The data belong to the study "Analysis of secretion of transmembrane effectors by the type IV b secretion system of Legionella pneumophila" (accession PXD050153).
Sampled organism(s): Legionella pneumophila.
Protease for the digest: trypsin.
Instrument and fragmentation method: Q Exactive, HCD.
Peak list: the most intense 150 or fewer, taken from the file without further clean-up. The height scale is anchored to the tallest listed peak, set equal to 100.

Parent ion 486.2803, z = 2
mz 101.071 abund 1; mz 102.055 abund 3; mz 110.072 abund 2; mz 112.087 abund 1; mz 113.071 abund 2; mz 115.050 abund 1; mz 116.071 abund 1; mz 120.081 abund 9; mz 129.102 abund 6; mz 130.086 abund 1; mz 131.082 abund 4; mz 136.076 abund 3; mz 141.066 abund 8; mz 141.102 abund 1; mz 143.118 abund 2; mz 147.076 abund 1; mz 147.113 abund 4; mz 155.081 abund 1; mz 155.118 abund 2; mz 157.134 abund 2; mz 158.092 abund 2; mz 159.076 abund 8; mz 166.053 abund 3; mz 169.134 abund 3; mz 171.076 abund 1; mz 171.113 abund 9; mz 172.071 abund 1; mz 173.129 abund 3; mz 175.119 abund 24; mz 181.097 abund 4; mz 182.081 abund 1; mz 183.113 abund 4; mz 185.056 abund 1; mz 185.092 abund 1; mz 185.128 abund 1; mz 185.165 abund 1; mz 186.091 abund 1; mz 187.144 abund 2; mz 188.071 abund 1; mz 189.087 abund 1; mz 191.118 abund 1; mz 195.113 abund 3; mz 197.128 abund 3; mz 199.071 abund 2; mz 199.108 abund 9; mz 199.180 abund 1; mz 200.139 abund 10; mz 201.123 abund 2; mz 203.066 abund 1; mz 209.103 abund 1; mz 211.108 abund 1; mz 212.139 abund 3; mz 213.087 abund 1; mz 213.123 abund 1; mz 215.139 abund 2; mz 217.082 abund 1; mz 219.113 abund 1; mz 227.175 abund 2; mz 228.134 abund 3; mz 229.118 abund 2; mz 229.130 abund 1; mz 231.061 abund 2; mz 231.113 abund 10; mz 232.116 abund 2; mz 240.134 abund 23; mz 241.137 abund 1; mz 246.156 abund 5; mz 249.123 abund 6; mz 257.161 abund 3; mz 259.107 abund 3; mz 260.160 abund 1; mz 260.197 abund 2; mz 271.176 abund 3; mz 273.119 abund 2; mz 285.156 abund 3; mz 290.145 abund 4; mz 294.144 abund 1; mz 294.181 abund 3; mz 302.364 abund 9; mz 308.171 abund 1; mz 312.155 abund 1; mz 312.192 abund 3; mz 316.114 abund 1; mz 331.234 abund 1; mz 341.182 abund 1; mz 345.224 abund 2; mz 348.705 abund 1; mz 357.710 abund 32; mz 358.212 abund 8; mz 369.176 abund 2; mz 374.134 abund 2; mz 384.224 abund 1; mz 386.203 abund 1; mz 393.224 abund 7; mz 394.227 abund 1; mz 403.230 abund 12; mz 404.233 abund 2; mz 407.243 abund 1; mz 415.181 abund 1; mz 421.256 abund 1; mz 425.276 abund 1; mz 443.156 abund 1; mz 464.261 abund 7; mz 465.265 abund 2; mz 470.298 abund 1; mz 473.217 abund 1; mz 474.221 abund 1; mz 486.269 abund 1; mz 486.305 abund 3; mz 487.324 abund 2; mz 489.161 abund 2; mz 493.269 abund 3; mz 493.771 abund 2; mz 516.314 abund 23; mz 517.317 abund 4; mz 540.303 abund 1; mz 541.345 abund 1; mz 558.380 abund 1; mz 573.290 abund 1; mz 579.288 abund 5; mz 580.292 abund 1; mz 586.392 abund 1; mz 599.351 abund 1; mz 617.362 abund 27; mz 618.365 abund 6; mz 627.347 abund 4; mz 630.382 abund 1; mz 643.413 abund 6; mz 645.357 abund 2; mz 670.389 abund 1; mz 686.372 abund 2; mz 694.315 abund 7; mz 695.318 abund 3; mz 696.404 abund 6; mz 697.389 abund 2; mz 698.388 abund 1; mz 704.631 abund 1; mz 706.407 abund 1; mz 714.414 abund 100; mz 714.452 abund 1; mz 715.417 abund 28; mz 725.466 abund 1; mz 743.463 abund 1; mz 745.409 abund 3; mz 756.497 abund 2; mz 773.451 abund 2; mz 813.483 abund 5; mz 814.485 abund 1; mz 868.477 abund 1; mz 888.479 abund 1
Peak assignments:
- 175.119: y1
- 290.145: y2
- 403.230: y3
- 516.314: y4
- 617.362: y5
- 714.414: y6
- 357.710: y6^2
- 813.483: y7
- 407.243: y7^2
- 159.076: b2
- 158.092: y1-NH3
- 273.119: y2-NH3
- 386.203: y3-NH3
- 599.351: y5-H2O
- 696.404: y6-H2O
- 697.389: y6-NH3
- 348.705: y6-H2O^2
- 141.066: b2-H2O
- 240.134: b3-H2O
- 131.082: a2
- 169.134: int. VP-CO
- 171.113: int. PT-CO
- 173.129: int. TV-CO
- 181.097: int. PT-H2O
- 183.113: int. TV-H2O
- 187.144: int. TL-CO
- 197.128: int. VP
- 199.108: int. PT
- 199.180: int. LI-CO
- 201.123: int. TV
- 215.139: int. TL
- 227.175: int. LI
- 229.118: int. ID
- 294.181: int. PTL-H2O
- 312.192: int. PTL
- 425.276: int. PTLI
- 540.303: int. PTLID
- 112.087: immonium R-NH3
- 241.137: b3-H2O 13C
- 358.212: y6^2 13C
- 404.233: y3 13C
- 517.317: y4 13C
- 618.365: y5 13C
- 698.388: y6-NH3 13C
- 715.417: y6 13C
- 814.485: y7 13C
Best match: GTVPTLIDR
Estimated confidence: 0.99
PTMs: none; Theoretical neutral mass: 970.5447 Da; Mass error: +1.3 ppm; Intensity explained: 62%; Bond coverage: 7 of 8; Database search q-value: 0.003; Precursor neutral mass: 970.546 Da